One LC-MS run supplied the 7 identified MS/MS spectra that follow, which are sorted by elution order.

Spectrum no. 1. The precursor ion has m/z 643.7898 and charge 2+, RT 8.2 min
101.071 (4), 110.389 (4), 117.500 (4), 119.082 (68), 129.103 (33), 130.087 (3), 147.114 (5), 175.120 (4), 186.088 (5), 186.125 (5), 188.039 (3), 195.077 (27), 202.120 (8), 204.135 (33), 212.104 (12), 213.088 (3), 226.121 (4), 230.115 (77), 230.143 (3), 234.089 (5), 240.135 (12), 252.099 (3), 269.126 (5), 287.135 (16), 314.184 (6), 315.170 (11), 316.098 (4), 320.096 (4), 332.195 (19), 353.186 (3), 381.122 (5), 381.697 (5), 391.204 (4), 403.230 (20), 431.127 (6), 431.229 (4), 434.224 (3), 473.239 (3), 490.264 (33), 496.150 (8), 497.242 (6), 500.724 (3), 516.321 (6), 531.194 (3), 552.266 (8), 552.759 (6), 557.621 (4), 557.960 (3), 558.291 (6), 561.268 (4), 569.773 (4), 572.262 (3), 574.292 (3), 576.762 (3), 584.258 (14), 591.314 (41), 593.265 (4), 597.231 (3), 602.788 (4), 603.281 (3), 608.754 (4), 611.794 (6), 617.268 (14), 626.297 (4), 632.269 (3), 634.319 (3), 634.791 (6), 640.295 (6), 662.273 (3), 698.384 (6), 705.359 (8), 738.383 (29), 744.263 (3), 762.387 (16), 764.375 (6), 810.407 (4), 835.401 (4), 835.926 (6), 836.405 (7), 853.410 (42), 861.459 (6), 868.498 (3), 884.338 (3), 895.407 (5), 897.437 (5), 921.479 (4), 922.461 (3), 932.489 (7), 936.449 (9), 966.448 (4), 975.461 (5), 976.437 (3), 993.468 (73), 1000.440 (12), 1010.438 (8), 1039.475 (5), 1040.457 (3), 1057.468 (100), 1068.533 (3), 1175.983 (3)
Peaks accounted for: y10 1057.468, b2 230.115, y10-64 993.468, y8 853.410, y6 591.314, y1-18 129.103, y5 490.264, y2 204.135, y7 738.383, y4 403.230, y3 332.195, b3 287.135, y11-18^2+ 584.258, y9 1000.440, b2-18 212.104, y3-17 315.170, y9-64 936.449, a2 202.120, parent-18^2+ 634.791, y3-18 314.184, parent-64^2+ 611.794, y1 147.114, b3-18 269.126, y2-18 186.125, internal-QG 186.088, y8-18 835.401, y11-64^2+ 561.268, Imm-Q 101.071, y11^2+ 593.265, y6-17 574.292, y5-17 473.239, b2-17 213.088, b8 884.338, y1-17 130.087, b6-64 632.269, y9^2+ 500.724, b5-18 531.194
Assignment: TQGM[Oxidation]DFTSAQGK (very high, 99%)
Likely interfering peptide: EKPQEGEVVAVGPGKM[Oxidation]EK, 3+, precursor 643.34. Ions: y6 705.359, y7 762.387, y8 861.459, b8 897.437, y9 932.489

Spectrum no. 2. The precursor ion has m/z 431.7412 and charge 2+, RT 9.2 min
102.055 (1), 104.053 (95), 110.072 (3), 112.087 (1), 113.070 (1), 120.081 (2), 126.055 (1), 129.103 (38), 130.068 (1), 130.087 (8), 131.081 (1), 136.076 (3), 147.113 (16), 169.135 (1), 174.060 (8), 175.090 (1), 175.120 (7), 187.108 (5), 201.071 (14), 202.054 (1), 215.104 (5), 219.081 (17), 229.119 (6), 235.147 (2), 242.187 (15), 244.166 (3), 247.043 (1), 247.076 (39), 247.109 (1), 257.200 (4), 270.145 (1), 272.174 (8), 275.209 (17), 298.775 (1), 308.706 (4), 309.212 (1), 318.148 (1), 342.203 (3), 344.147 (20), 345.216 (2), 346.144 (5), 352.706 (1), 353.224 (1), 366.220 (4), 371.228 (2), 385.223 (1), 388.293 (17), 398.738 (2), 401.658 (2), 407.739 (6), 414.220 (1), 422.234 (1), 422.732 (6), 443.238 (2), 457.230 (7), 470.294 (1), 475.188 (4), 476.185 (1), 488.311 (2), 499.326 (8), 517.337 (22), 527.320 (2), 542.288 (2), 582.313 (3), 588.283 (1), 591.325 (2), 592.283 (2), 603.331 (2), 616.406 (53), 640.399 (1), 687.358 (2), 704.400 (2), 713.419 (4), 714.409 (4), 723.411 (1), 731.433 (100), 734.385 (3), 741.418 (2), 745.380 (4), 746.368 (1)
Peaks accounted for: y6 731.433, Imm-M 104.053, y5 616.406, b2 247.076, y1-18 129.103, y4 517.337, internal-DVE 344.147, a2 219.081, y2 275.209, y3 388.293, y1 147.113, internal-LK 242.187, y1-17 130.087, y4-18 499.326, internal-DVEL 457.230, parent-18^2+ 422.732, internal-VE 229.119, b3 346.144, internal-DV 215.104, internal-DV-28 187.108, y6-18 713.419, y2-18 257.200, y6^2+ 366.220, y5^2+ 308.706, y6-17 714.409, b4 475.188, internal-VEL 342.203, internal-ELK 371.228, a3 318.148, Imm-E 102.055
Assignment: MDVELKK (very high, 99%)

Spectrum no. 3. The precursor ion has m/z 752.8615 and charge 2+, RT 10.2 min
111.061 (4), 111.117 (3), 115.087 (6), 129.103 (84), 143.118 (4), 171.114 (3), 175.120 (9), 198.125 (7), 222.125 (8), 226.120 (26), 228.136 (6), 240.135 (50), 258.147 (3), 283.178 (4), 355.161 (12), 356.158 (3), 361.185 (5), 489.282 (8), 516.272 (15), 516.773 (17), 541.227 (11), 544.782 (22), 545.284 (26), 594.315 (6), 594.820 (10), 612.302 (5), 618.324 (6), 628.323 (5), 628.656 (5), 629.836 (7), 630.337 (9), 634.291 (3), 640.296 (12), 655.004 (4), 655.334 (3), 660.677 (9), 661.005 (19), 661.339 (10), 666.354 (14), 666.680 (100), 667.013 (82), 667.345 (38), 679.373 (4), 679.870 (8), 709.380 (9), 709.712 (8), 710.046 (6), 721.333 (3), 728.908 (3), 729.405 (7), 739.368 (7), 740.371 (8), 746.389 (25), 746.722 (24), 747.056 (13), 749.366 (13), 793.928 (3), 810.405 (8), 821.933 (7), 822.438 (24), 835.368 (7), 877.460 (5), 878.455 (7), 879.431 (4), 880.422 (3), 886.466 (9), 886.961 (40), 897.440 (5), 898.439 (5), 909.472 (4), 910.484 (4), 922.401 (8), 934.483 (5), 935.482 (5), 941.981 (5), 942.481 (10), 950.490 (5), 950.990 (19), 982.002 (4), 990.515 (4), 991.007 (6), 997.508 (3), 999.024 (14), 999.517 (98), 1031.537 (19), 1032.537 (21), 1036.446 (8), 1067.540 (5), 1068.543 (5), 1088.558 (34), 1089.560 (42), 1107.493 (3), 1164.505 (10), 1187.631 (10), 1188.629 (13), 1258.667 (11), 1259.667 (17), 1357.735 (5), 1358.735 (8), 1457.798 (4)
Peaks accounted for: y14 1164.505, y1 175.120, y12 1036.446, y11 922.401, y10 835.368, b3 228.136, a2 143.118, y7 634.291, b2 171.114, y8 721.333, y13 1107.493
Assignment: GLGLGANSGGSGSGGNSR (high, 90%)
Likely interfering peptide: EKPQEGEVVAVGPGKMEKGER, 3+, precursor 752.06. Ions: b2 258.147, y3 361.185, y4 489.282, b5 612.302, y5 618.324, y6 749.366, y7 877.460, b8 897.440, y8 934.483, y9 1031.537, b10 1067.540, y10 1088.558, y11 1187.631, y12 1258.667, y13 1357.735

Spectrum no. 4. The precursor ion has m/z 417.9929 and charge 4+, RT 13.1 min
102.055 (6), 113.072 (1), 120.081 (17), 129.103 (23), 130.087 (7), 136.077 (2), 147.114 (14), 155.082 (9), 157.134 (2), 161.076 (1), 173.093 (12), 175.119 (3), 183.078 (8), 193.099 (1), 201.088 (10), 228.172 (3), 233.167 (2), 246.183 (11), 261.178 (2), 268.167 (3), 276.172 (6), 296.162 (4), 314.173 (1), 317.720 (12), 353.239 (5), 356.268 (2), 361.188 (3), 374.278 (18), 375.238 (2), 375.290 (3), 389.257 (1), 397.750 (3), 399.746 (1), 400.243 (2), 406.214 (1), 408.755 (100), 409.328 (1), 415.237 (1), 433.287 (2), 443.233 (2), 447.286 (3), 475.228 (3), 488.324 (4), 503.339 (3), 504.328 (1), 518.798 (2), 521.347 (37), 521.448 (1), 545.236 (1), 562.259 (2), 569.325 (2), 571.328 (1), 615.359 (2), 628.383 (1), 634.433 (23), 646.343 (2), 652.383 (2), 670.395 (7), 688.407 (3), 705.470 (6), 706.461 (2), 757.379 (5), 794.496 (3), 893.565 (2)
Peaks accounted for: Imm-E 102.055, b7 794.496, b8^2+ 447.286, y4 475.228, y3 361.188, b7^2+ 397.750, y1 175.119, b8 893.565, y5 562.259, y5-17 545.236
Assignment: AKERPLVVLTSNGER (high, 90%)

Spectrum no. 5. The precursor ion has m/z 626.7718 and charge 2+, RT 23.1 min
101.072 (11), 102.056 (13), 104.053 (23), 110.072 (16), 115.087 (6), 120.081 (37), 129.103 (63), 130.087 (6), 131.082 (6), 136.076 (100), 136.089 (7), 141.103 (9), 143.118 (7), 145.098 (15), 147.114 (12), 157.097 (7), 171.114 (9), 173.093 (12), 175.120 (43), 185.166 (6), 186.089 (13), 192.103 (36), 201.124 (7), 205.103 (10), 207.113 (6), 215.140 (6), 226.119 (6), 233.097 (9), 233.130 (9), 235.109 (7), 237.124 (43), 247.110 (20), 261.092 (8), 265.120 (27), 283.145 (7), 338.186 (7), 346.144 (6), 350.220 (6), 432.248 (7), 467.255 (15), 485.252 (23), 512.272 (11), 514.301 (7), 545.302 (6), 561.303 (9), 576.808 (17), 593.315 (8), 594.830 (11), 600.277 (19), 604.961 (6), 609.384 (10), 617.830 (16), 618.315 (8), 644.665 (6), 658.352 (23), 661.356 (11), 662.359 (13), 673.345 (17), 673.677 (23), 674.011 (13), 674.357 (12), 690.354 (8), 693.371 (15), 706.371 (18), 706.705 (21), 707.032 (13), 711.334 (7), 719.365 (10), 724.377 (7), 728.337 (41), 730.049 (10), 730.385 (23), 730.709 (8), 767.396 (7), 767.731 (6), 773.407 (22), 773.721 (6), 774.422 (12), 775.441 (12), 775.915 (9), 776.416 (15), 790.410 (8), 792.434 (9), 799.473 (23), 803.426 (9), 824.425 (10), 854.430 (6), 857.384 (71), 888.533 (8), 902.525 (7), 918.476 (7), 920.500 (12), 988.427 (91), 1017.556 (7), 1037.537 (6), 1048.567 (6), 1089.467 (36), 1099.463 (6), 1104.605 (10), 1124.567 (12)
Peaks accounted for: Imm-Y 136.076, y7 988.427, y6 857.384, a2 237.124, y1 175.120, y5 728.337, Imm-F 120.081, y8 1089.467, b2 265.120, y3 485.252, Imm-M 104.053, b2-18 247.110, y4 600.277, Imm-E 102.056, Imm-Q 101.072, y2 338.186
Assignment: YTMEQDFYR (very high, 99%)

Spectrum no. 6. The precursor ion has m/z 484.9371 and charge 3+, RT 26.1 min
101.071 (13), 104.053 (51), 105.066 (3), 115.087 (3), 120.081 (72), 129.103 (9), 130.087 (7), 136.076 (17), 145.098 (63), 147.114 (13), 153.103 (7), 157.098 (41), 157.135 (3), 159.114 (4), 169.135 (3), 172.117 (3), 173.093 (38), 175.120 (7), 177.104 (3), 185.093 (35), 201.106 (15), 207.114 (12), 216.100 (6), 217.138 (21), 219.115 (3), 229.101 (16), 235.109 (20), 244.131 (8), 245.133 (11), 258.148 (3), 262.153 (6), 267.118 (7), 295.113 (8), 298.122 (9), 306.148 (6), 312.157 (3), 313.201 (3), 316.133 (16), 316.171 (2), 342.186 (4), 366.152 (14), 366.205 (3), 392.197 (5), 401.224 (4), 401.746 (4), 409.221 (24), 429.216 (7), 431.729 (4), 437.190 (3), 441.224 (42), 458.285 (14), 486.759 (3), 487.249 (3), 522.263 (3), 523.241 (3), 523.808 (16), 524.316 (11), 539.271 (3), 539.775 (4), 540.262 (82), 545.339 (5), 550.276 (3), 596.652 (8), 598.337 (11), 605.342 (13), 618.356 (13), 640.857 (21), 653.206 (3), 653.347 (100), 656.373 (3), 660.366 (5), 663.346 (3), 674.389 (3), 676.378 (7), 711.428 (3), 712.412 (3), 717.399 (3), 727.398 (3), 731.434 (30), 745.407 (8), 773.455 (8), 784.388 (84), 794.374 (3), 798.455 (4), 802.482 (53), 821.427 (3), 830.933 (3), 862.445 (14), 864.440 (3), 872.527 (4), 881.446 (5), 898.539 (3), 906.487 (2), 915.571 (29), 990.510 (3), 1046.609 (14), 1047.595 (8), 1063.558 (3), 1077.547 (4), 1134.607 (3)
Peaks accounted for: a2 145.098, y7 802.482, Imm-M 104.053, b2 173.093, y6 731.434, y8 915.571, y11^2+ 640.857, Imm-Y 136.076, y9^2+ 523.808, y9 1046.609, y8^2+ 458.285, internal-AYM 366.152, y10^2+ 605.342, y1 147.114, y5 618.356, y1-18 129.103, b3 244.131, y1-17 130.087, y12^2+ 676.378, internal-AAY 306.148, y7^2+ 401.746, y2-18 258.148, internal-AAYM 437.190, y8-17 898.539, internal-MIA 316.171
Assignment: TAAYMIALSRVEK (very high, 99%)
Likely interfering peptide: SPMLMFSR, 2+, precursor 484.74. Ions: y1 175.120, b2 185.093, y2 262.153, b3 316.133, y3 409.221, b4 429.216, y4 540.262, y5 653.347, y6 784.388, y7 881.446

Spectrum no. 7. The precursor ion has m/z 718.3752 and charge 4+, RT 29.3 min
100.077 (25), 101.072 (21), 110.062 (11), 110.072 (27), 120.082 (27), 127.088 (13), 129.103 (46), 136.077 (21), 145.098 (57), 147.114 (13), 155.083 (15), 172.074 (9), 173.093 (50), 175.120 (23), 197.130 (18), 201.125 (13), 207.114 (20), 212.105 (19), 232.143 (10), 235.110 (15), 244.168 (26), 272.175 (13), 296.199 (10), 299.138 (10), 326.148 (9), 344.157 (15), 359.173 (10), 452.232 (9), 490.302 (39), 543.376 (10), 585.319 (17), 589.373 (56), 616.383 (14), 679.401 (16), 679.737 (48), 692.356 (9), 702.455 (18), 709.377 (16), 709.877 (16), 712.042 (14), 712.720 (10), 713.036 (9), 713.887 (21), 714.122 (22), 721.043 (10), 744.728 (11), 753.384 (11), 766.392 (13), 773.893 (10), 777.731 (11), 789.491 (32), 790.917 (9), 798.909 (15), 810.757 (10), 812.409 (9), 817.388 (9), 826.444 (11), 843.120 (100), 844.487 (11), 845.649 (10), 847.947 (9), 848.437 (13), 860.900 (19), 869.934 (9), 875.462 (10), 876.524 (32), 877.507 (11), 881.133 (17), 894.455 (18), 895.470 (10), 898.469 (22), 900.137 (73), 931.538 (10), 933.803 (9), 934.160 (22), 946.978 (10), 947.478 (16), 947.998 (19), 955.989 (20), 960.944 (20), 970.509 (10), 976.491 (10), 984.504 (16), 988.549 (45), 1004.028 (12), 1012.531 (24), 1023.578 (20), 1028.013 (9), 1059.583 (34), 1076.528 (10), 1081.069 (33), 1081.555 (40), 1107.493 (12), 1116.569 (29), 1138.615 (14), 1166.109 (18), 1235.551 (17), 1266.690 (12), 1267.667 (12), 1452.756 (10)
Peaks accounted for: y23^3+ 843.120, y25^3+ 900.137, a2 145.098, y5 589.373, b2 173.093, y4 490.302, y19^2+ 1081.069, y7 789.491, y8 876.524, y20^2+ 1116.569, Imm-H 110.072, Imm-F 120.082, y18^2+ 1012.531, y1 175.120, y16^2+ 898.469, parent-17^4+ 714.122, Imm-Q 101.072, parent-18^4+ 713.887, internal-FS-28 207.114, y9 1023.578, b3-18 212.105, y17^2+ 947.998, y21^2+ 1166.109, y6 702.455, internal-PV 197.130, y24^3+ 881.133, b14^2+ 709.877, b2-18 155.083, b4 344.157, internal-FS 235.110, y10 1138.615, internal-VT 201.125, y11 1266.690, y18-17^2+ 1004.028, y21^3+ 777.731, y20^3+ 744.728, internal-PVV 296.199, y13 1452.756, y19^3+ 721.043, b21-17^2+ 1076.528, b10 976.491, y22^3+ 810.757, b4-18 326.148, internal-GN 172.074, y15^2+ 847.947, y26^3+ 933.803, y14^2+ 790.917
Assignment: ATGNPVVAHEVTNKGEQDFSSLVTTLR (very high, 99%)

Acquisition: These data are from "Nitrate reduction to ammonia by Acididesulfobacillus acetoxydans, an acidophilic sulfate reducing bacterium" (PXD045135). The material is from Acididesulfobacillus acetoxydans. The sample: strain: DSM 29876; material: cells; medium: anoxic basal medium with glycerol and yeast extract; time: mid-exponential phase; treatment: nitrate as electron acceptor (20 mM nitrate). Protein digestion was performed with trypsin. Fragment spectra were generated by HCD and measured on Orbitrap Exploris 480.